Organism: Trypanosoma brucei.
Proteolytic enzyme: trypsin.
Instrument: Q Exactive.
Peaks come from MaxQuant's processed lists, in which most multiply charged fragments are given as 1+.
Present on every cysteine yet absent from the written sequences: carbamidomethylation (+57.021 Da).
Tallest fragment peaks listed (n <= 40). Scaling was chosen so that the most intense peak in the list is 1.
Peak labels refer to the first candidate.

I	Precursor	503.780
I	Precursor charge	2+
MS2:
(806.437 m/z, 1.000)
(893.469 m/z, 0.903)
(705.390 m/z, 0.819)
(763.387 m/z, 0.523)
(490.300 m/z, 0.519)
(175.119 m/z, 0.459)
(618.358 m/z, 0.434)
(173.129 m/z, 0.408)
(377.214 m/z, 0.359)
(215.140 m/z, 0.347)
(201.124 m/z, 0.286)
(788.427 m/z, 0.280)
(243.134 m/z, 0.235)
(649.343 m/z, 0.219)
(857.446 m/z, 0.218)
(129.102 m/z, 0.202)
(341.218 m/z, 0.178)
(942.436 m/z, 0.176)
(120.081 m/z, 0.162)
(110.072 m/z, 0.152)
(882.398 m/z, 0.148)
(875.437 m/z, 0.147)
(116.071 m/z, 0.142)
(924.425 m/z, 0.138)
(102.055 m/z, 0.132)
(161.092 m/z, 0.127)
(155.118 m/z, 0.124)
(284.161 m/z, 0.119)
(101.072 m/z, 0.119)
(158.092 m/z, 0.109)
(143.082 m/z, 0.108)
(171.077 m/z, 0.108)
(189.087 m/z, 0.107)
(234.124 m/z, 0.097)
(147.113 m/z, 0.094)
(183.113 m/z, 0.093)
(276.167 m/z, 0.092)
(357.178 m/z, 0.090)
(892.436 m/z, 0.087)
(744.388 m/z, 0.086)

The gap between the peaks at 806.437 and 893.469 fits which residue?
Gap of 87.032 observed, consistent with residue mass 87.032 for serine (S).

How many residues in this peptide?
Number of residues: 9.

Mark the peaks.
y1 +R = 175.119 | y2 +T = 276.167 | y3 +T = 377.214 | y4 +L = 490.300 | y5 +Q = 618.358 | y6 +S = 705.390 | y7 +T = 806.437 | y8 +S = 893.469 | b2 +LS = 201.124 | y1-NH3 = 158.092 | y7-H2O = 788.427 | b2-H2O = 183.113 | b3-H2O = 284.161 | a2 = 173.129 | int(ST-CO) = 161.092 | int(ST-H2O) = 171.077 | int(ST) = 189.087 | int(LT) = 215.140 | immonium Q = 101.072

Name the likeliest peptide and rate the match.
LSTSQLTTR
Posterior probability: 99%

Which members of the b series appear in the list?
b2.